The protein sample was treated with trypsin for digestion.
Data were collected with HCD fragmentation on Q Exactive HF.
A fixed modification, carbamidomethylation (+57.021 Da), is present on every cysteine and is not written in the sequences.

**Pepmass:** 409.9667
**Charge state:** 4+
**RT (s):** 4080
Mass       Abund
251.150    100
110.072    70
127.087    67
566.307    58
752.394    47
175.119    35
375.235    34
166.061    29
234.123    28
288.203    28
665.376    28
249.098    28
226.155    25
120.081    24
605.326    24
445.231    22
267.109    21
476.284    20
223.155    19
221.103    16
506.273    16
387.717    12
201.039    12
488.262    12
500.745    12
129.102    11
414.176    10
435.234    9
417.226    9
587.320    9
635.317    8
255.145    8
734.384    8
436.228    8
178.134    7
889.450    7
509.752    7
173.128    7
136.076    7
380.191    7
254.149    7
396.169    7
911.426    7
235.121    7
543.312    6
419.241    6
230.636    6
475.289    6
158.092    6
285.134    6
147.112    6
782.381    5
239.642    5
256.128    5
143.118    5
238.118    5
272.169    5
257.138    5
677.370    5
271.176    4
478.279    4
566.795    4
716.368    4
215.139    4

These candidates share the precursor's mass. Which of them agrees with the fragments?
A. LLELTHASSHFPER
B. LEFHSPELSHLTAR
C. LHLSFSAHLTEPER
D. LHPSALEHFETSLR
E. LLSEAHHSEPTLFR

Answer D: LHPSALEHFETSLR.

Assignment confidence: 99%
Explained peaks:
* 110.072 = imm H
* 120.081 = imm F
* 158.092 = y1-17
* 175.119 = y1
* 223.155 = a2
* 238.118 = int(PSA-18)
* 249.098 = int(EH-18)
* 251.150 = b2
* 256.128 = int(PSA)
* 257.138 = int(HF-28)
* 267.109 = int(EH)
* 271.176 = y2-17
* 285.134 = int(HF)
* 288.203 = y2
* 375.235 = y3
* 380.191 = int(LEH)
* 396.169 = int(EHF-18)
* 414.176 = int(EHF)
* 417.226 = b4-18
* 435.234 = b4
* 436.228 = y7-18^2+
* 445.231 = y7^2+
* 476.284 = y4
* 478.279 = a5
* 488.262 = b5-18
* 500.745 = y8-18^2+
* 506.273 = b5
* 509.752 = y8^2+
* 587.320 = y5-18
* 605.326 = y5
* 635.317 = int(PSALEH)
* 734.384 = y6-18
* 752.394 = y6
* 889.450 = y7